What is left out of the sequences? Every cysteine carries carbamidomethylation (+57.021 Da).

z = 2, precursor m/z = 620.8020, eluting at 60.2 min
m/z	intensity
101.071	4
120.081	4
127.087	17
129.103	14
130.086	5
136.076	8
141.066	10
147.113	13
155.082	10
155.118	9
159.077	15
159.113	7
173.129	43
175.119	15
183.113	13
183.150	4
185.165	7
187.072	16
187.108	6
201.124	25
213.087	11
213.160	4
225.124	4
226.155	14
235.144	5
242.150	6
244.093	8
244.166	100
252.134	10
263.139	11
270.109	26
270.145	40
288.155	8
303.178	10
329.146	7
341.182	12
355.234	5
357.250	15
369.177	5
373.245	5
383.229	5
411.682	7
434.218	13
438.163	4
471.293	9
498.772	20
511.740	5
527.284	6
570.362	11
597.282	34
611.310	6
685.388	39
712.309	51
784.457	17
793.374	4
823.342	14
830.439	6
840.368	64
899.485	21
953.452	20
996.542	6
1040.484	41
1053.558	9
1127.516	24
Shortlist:
1) LSSLQDYMQR, 99%
Molecular formula: C52H85N15O18S; Matched intensity: 47%; Backbone bonds with an ion: 9 of 9
Marked peaks:
101.071	4	imm(Q)
120.081	4	unknown
127.087	17	unknown
129.103	14	unknown
130.086	5	unknown
136.076	8	imm(Y)
141.066	10	unknown
147.113	13	unknown
155.082	10	unknown
155.118	9	unknown
159.077	15	unknown
159.113	7	unknown
173.129	43	a2+
175.119	15	y1+
183.113	13	b2-H2O+
183.150	4	unknown
185.165	7	unknown
187.072	16	unknown
187.108	6	unknown
201.124	25	b2+
213.087	11	unknown
213.160	4	unknown
225.124	4	unknown
226.155	14	unknown
235.144	5	unknown
242.150	6	LQ internal
244.093	8	QD internal
244.166	100	unknown
252.134	10	unknown
263.139	11	unknown
270.109	26	unknown
270.145	40	b3-H2O+
288.155	8	b3+
303.178	10	y2+
329.146	7	unknown
341.182	12	unknown
355.234	5	unknown
357.250	15	unknown
369.177	5	unknown
373.245	5	unknown
383.229	5	b4-H2O+
411.682	7	y6-H2O++
434.218	13	y3+
438.163	4	unknown
471.293	9	unknown
498.772	20	unknown
511.740	5	y8-H2O++
527.284	6	unknown
570.362	11	unknown
597.282	34	y4+
611.310	6	unknown
685.388	39	unknown
712.309	51	y5+
784.457	17	unknown
793.374	4	unknown
823.342	14	y6-NH3+
830.439	6	unknown
840.368	64	y6+
899.485	21	unknown
953.452	20	y7+
996.542	6	unknown
1040.484	41	y8+
1053.558	9	unknown
1127.516	24	y9+

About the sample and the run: The specimen is from Homo sapiens. Sample conditions: material: saliva; clinical group: healthy; fraction: 3. Ions fragmented via HCD.